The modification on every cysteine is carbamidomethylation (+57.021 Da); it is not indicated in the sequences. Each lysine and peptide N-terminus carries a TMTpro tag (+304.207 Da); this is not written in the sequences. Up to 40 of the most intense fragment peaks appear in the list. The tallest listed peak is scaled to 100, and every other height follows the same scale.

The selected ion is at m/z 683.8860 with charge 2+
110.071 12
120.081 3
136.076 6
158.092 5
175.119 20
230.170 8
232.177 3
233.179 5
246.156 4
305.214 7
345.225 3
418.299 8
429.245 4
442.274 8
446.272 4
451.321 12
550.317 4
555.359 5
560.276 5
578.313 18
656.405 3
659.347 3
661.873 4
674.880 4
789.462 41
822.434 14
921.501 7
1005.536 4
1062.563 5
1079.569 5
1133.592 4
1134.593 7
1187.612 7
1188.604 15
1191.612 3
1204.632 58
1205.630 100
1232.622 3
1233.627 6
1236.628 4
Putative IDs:
- GSEPFVTGIR (99%)
Mods: only the fixed ones
Chemical formula: C55[13C]7H100N14[15N]2O18
Error: -0.2 ppm
Cleavages seen: 7 of 9
Protein match: Sec24 related gene family, member C (S. cerevisiae) (Sec24c, Q8CGF4)
Organism: Mus musculus
Observed mass: 1365.757 Da
Residues the ladder does not order: S2-E3, P4-F5
Peak labels: F immonium (120.081) | y1-NH3 (158.092) | y1 (175.119) | whole tag (305.214) | y3 (345.225) | y4-NH3 (429.245) | y4 (446.272) | a3 (550.317) | b3 (578.313) | p-H2O++ (674.880) | y7 (789.462) | b5 (822.434) | b6 (921.501) | y9 (1005.536) | b8 (1079.569)

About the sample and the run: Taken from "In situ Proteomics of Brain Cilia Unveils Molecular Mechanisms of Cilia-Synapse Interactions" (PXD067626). Sample organism: Mus musculus. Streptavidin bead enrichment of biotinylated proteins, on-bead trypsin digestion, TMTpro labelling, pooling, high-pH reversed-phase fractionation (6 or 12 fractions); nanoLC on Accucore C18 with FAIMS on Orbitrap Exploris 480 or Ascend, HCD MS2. Recorded for this sample: extract: streptavidin-enriched biotinylated proteins; fraction: fraction 5. Digestion enzyme: trypsin. Frag. method: HCD.